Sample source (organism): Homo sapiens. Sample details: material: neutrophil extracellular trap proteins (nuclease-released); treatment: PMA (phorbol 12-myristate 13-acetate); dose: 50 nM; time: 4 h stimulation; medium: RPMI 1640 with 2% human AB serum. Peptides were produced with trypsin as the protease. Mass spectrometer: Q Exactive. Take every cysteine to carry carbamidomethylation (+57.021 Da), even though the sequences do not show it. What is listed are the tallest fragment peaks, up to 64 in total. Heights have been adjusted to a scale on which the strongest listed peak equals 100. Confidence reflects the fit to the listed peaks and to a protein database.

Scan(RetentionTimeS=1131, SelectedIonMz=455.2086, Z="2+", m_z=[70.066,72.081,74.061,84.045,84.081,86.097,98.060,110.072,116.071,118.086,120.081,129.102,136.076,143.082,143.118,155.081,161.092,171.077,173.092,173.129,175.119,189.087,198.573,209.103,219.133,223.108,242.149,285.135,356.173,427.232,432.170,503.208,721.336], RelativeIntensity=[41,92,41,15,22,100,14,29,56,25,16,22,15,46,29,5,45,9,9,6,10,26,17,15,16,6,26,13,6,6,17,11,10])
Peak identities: {"imm(V)": 72.081, "imm(T)": 74.061, "imm(H)": 110.072, "y1": 118.086, "imm(F)": 120.081, "a2": 161.092, "b2-H2O": 171.077, "b2": 189.087, "y2": 219.133, "int FHA": 356.173, "y4": 427.232, "int M(+15.99)FH": 432.170, "int M(+15.99)FHA": 503.208, "y6": 721.336}
Candidate: STM(+15.99)FHATV (0.60); or none of these (0.40)